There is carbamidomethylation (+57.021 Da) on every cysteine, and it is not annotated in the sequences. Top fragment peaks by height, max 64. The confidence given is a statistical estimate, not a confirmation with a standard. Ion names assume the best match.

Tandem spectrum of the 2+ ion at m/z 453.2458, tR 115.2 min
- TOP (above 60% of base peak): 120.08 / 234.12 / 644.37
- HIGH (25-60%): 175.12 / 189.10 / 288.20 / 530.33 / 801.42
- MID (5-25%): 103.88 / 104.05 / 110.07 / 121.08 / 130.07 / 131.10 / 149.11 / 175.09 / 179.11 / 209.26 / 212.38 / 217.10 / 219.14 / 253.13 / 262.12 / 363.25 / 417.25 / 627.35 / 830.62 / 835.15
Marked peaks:
175.12  y1
288.20  y2
417.25  y3
530.33  y4
644.37  y5
262.12  b2
627.35  y5-NH3
234.12  a2
120.08  imm(F)
Sequence: NFNLELR
Confidence in the match: very strong, 99%
Modified residues: none
Precursor error: +0.4 ppm
Explained intensity: 60%
Cleavages seen: 5 of 6
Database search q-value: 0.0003
Species: Physcomitrium patens
Precursor neutral mass: 904.477 Da

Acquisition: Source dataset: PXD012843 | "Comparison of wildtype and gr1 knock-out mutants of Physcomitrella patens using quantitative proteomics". The biological source of the sample is Physcomitrium patens. Sample details: material: protonema; treatment: high light; time: 1 h; mixed genotypes: wild type background (plastid roGFP2 sensor line) and gr1 knockout. Proteolytic enzyme: trypsin. Fragment spectra were generated by HCD and measured on Q Exactive.